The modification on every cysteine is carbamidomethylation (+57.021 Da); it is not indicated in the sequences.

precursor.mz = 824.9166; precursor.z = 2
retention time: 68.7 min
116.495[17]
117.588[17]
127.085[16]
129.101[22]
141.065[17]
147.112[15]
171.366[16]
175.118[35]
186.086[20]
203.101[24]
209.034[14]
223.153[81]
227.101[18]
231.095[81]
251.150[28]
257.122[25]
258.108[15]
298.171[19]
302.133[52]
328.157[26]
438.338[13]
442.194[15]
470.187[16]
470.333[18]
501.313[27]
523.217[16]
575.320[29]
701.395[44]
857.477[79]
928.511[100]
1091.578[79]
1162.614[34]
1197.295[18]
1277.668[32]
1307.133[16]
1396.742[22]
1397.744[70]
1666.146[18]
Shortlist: {"TEAANAYAGVAEAALAR": "very strong"}
Formula: C70H113N21O25; Mass error: -1.8 ppm; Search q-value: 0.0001; Residues the ladder does not order: T1-E2, A4-N5, G9-V10, A11-E12, A13-A16
Assigned peaks:
| m/z | ion |
|---|---|
| 175.118 | y1+ |
| 186.086 | internal AN |
| 203.101 | a2+ |
| 231.095 | b2+ |
| 257.122 | internal AAN |
| 302.133 | b3+ |
| 328.157 | internal AANA |
| 470.187 | b5-NH3+ |
| 501.313 | y5+ |
| 701.395 | y7+ |
| 857.477 | y9+ |
| 928.511 | y10+ |
| 1091.578 | y11+ |
| 1162.614 | y12+ |

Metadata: Taxonomy: Nitrospira moscoviensis. Sample conditions: run type: fraction series; strain: M-1; genome: NZ_CP011801.1; material: cells; medium: NOB mineral salts medium with nitrite; setting: membrane bioreactor, steady state; extract: soluble protein fraction, high pH reversed-phase fractionated; fraction: high pH fraction 4. Protein cleavage by trypsin. Mass spectrometer used: Q Exactive.